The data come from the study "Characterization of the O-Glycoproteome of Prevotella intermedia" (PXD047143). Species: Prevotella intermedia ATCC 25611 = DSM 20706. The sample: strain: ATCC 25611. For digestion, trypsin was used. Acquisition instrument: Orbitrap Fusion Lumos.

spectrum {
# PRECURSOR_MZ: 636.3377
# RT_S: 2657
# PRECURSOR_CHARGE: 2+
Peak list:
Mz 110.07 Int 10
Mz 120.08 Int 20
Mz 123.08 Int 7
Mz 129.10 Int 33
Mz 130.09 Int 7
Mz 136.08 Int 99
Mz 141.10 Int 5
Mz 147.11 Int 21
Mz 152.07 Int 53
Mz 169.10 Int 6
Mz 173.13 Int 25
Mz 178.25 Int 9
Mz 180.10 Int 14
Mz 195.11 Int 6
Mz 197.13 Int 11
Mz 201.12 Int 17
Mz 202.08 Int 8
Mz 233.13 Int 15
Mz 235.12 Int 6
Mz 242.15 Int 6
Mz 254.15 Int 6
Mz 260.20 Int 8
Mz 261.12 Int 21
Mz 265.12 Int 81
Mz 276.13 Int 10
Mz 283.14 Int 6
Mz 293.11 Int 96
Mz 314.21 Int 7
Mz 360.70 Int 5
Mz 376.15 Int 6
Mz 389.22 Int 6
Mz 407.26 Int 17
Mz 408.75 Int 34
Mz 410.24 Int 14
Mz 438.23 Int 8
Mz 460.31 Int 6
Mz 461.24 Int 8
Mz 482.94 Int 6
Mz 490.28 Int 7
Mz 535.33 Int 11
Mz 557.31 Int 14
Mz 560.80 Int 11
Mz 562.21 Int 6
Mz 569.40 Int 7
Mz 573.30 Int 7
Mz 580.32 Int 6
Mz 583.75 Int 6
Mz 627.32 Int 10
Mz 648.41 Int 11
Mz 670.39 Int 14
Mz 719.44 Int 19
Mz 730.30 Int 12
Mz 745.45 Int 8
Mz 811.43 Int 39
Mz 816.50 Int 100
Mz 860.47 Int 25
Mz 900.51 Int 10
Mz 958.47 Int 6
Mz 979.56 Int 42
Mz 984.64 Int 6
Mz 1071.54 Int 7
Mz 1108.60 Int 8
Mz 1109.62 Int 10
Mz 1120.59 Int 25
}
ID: YEYPALQFIK (confident)
PTMs: none
Theoretical neutral mass: 1270.6598 Da
Explained intensity: 63%
Bonds covered: 9 of 9
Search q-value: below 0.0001
What each peak is: 147.11: y1 | 260.20: y2 | 407.26: y3 | 535.33: y4 | 648.41: y5 | 719.44: y6 | 816.50: y7 | 408.75: y7^2+ | 979.56: y8 | 490.28: y8^2+ | 1108.60: y9 | 293.11: b2 | 129.10: y1-18 | 130.09: y1-17 | 265.12: a2 | 141.10: int PA-28 | 169.10: int PA | 233.13: int YP-28 | 242.15: int LQ | 261.12: int YP | 276.13: int QF | 389.22: int LQF | 410.24: int PALQ | 557.31: int PALQF | 670.39: int PALQFI | 120.08: immonium F | 136.08: immonium Y